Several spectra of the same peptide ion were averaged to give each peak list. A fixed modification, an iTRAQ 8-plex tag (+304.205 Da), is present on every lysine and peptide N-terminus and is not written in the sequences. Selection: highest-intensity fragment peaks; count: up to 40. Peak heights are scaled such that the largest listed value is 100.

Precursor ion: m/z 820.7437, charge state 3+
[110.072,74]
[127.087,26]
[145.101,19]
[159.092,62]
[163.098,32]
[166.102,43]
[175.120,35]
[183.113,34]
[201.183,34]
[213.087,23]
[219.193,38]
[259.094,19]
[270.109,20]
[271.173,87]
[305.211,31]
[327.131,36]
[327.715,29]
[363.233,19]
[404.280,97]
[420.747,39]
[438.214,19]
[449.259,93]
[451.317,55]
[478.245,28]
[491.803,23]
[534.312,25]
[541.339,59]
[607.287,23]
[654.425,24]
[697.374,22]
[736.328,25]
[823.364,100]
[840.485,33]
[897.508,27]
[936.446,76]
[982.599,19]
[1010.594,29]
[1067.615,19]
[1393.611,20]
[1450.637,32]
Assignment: VHLADGLGPDNMLSEEAMTR
Est. probability: 0.99
Molecular formula: C96[13C]7H170N29[15N]O35S2
Intensity explained: 75%
Bonds covered: 15 of 19
Protein's organism: Escherichia coli
Residues the ladder does not order: P9-N11, A17-T19
Peaks accounted for:
- 110.072: H immonium
- 175.120: y1
- 213.087: int(PD)
- 259.094: int(EE)
- 270.109: int(GPD)
- 271.173: b2 2+
- 305.211: cleaved tag
- 327.131: int(PDN)
- 327.715: b3 2+
- 363.233: b4 2+
- 404.280: b1
- 420.747: b5 2+
- 449.259: b6 2+
- 478.245: y4
- 534.312: b8 2+
- 541.339: b2
- 607.287: y5
- 654.425: b3
- 697.374: b11 2+
- 736.328: y6
- 823.364: y7
- 840.485: b5
- 897.508: b6
- 936.446: y8
- 982.599: a7
- 1010.594: b7
- 1067.615: b8
- 1393.611: y12
- 1450.637: y13

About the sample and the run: The biological source of the sample is Escherichia coli. Acquired with HCD fragmentation.